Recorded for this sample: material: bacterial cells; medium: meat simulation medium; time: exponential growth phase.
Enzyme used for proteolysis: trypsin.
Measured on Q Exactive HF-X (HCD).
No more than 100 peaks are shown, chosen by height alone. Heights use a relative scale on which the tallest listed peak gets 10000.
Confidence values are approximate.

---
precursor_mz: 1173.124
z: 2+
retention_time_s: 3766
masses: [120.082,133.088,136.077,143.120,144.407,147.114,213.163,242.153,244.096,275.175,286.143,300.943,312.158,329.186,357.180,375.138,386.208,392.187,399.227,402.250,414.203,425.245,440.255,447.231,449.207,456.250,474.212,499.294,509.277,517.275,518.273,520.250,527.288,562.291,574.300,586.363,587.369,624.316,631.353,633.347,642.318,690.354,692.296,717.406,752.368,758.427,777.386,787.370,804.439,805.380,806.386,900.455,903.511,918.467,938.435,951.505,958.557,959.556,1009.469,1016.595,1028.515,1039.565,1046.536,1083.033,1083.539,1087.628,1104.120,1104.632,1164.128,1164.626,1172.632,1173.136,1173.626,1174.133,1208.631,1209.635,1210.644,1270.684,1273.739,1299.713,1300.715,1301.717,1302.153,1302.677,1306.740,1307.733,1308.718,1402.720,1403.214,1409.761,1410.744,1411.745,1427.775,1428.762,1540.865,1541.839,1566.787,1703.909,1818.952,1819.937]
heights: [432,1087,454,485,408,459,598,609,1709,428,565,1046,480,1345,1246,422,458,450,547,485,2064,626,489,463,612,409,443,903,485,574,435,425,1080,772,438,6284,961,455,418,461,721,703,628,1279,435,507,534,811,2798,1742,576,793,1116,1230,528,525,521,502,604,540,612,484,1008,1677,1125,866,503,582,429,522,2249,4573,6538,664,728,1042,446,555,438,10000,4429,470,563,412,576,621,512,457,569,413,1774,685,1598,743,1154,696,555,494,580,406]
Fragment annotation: 147.114 -> y1 +K, 275.175 -> y2 +Q, 586.363 -> y5 +PTL, 717.406 -> y6 +M, 804.439 -> y7 +S, 903.511 -> y8 +V, 1016.595 -> y9 +L, 1087.628 -> y10 +A, 1299.713 -> y12 +PD, 1427.775 -> y13 +Q, 1540.865 -> y14 +L, 1703.909 -> y15 +Y, 1818.952 -> y16 +D, 244.096 -> b3 +DAG, 357.180 -> b4 +I, 414.203 -> b5 +G, 527.288 -> b6 +I, 642.318 -> b7 +D, 805.380 -> b8 +Y, 918.467 -> b9 +L, 1046.536 -> b10 +Q, 1409.761 -> y13-H2O, 1410.744 -> y13-NH3, 509.277 -> b6-H2O, 787.370 -> b8-H2O, 900.455 -> b9-H2O, 1028.515 -> b10-H2O, 329.186 -> a4, 386.208 -> a5, 499.294 -> a6, 777.386 -> a8, 213.163 -> int(LV), 242.153 -> int(LQ), 286.143 -> int(GID), 392.187 -> int(IDY), 399.227 -> int(IGID), 440.255 -> int(PTLQ), 449.207 -> int(GIDY), 520.250 -> int(DYLQ), 136.077 -> immonium Y, 587.369 -> y5 isotope, 806.386 -> b8 isotope, 1300.715 -> y12 isotope, 1301.717 -> y12 2nd isotope, 1411.745 -> y13-NH3 isotope
Putative peptide: DAGIGIDYLQPDALVSMPTLQK (confidence 99%)
PTMs: none; Molecular formula: C104H169N25O34S; Intensity explained: 57%; Bond coverage: 16 of 21; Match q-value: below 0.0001; Observed mass: 2344.233 Da; Order taken from the database: D1-G3, P11-D12, P18-L20